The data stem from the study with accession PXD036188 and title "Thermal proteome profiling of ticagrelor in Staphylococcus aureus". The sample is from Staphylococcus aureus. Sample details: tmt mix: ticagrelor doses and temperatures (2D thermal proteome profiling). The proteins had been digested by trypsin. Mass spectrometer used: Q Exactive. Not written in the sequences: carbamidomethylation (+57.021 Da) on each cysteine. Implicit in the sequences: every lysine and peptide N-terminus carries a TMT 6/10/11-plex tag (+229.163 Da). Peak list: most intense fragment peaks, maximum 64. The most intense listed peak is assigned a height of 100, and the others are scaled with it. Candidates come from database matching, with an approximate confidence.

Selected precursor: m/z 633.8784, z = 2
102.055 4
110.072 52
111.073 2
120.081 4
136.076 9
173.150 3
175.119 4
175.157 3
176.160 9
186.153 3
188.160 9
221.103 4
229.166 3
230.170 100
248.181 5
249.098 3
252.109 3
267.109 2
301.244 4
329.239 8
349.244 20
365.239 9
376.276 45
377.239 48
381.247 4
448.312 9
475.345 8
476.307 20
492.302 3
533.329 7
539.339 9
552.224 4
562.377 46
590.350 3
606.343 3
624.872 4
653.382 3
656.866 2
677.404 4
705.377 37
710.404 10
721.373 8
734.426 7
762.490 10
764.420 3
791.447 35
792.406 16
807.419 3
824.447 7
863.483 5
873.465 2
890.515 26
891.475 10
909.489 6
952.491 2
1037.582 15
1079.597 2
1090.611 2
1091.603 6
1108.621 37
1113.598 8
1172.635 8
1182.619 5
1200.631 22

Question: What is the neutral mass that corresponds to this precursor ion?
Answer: Mass (neutral) 1265.742 Da, computed as (m/z − 1.00728) × 2.

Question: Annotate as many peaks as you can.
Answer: 120.081 [immonium F], 230.170 [intact tag], 349.244 [a1], 376.276 [y1], 377.239 [b1], 448.312 [a2], 475.345 [y2], 476.307 [b2], 533.329 [b3], 562.377 [y3], 590.350 [b4], 624.872 [precursor-H2O^2], 677.404 [y4], 705.377 [b5], 734.426 [y5], 791.447 [y6], 792.406 [b6], 863.483 [a7], 873.465 [b7-H2O], 890.515 [y7], 891.475 [b7]

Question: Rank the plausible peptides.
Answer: FVGGDSVK
Conf.: 99%
Also possible: none

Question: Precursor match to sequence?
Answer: The m/z calculates to 633.8765, so the error is +2.9 ppm.

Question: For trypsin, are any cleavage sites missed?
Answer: No site was missed.

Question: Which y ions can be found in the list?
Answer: y1, y2, y3, y4, y5, y6 and y7.